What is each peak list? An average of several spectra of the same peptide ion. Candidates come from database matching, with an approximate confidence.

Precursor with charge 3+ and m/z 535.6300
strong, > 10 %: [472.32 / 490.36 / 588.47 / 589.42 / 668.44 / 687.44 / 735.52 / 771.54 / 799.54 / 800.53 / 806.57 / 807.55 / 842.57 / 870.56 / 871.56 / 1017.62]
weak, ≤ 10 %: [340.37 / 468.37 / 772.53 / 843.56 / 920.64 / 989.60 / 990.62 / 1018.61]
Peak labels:
y5 588.47
y6 +F 735.52
y7 +A 806.57
b7 799.54
b8 +A 870.56
b9 +F 1017.62
y4-17 472.32
b4-18 468.37
b6-18 668.44
a7 771.54
a8 842.57
a9 989.60
y5 isotope 589.42
b7 isotope 800.53
y7 isotope 807.55
b8 isotope 871.56
b9 isotope 1018.61
Best candidate: RDVDSLLAFVNSLR - tentative

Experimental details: The sample was sourced from Zea mays. Fragmentation | HCD. Fragment masses are of low resolution, good to about 0.5 m/z.